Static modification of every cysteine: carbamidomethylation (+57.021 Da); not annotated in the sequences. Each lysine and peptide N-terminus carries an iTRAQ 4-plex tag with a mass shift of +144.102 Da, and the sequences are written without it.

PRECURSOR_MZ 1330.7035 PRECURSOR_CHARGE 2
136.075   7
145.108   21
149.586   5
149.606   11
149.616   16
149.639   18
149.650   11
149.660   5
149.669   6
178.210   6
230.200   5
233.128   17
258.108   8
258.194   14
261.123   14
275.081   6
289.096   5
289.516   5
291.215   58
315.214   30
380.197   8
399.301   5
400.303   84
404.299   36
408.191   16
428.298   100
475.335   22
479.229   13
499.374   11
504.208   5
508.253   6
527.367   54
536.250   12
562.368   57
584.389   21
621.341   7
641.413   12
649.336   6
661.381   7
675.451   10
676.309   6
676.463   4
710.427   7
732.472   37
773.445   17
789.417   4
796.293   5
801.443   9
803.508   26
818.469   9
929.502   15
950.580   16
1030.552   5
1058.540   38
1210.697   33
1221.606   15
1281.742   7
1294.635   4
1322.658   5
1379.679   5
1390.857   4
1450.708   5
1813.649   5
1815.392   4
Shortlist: {"IGIVGGCQEYTGAPYFAGISALK": 0.99}
Modified residues: only the fixed ones | Error: +0.0 ppm | Share of listed intensity explained: 84% | Cleavages seen: 21 of 22 | Protein match: ATP-dependent (S)-NAD(P)H-hydrate dehydratase (Naxd, Q9CZ42) | Precursor neutral mass: 2659.392 Da
Fragment annotation:
136.075   7 [immonium Y]
145.108   21 [tag ion]
149.586   5 [?]
149.606   11 [?]
149.616   16 [?]
149.639   18 [?]
149.650   11 [?]
149.660   5 [?]
149.669   6 [?]
178.210   6 [?]
230.200   5 [a1]
233.128   17 [PY-28 internal]
258.108   8 [QE internal]
258.194   14 [b1]
261.123   14 [PY internal]
275.081   6 [GGC internal]
289.096   5 [CQ internal]
289.516   5 [?]
291.215   58 [y1]
315.214   30 [b2]
380.197   8 [?]
399.301   5 [?]
400.303   84 [a3]
404.299   36 [y2]
408.191   16 [PYF internal]
428.298   100 [b3]
475.335   22 [y3]
479.229   13 [APYF internal]
499.374   11 [a4]
504.208   5 [?]
508.253   6 [?]
527.367   54 [b4]
536.250   12 [PYFAG internal]
562.368   57 [y4]
584.389   21 [b5]
621.341   7 [?]
641.413   12 [b6]
649.336   6 [PYFAGI internal]
661.381   7 [?]
675.451   10 [y5]
676.309   6 [?]
676.463   4 [?]
710.427   7 [?]
732.472   37 [y6]
773.445   17 [a7]
789.417   4 [?]
796.293   5 [?]
801.443   9 [b7]
803.508   26 [y7]
818.469   9 [?]
929.502   15 [b8]
950.580   16 [y8]
1030.552   5 [a9]
1058.540   38 [b9]
1210.697   33 [y10]
1221.606   15 [b10]
1281.742   7 [y11]
1294.635   4 [?]
1322.658   5 [b11]
1379.679   5 [b12]
1390.857   4 [?]
1450.708   5 [b13]
1813.649   5 [?]
1815.392   4 [?]

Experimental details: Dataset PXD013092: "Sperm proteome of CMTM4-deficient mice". The sample derives from Mus musculus. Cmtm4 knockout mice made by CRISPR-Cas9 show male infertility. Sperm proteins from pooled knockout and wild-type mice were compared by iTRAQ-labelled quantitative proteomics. Experimental condition: material: sperm; itraq mix: Cmtm4 knockout and wild type. Digested with trypsin. Analysis was carried out on Q Exactive.